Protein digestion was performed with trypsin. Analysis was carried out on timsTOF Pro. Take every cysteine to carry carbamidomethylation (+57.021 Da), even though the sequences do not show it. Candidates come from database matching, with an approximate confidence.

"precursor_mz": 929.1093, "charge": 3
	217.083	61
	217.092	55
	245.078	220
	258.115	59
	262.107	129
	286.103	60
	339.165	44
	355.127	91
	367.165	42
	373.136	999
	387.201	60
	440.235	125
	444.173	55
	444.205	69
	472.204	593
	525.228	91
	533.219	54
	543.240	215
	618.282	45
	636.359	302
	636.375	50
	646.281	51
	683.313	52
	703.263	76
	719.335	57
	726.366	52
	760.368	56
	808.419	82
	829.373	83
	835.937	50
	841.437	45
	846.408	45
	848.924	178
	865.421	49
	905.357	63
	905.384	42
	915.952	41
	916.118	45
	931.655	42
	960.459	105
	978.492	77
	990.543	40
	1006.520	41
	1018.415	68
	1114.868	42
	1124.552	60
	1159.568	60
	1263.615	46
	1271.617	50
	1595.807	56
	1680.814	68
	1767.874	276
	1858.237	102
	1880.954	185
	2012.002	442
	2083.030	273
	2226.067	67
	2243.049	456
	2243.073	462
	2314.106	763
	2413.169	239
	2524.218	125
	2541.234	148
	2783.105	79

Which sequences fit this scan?
1) DEQVACAMLATQLDNFLGGDPVQHR | 0.99

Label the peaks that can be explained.
a2 (217.083), b2 (245.078), b3-18 (355.127), b3 (373.136), y3 (440.235), a4 (444.205), b4 (472.204), b5-18 (525.228), b5 (543.240), y5 (636.359), b6 (703.263), y15(2+) (848.924), y8 (865.421), b8 (905.357), y18(2+) (1006.520), y14 (1595.807), y16 (1767.874), y17 (1880.954), y18 (2012.002), y19 (2083.030), y20-17 (2226.067), y20 (2243.073), y21 (2314.106), y22 (2413.169), y23-17 (2524.218), y23 (2541.234)

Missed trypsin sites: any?
Zero.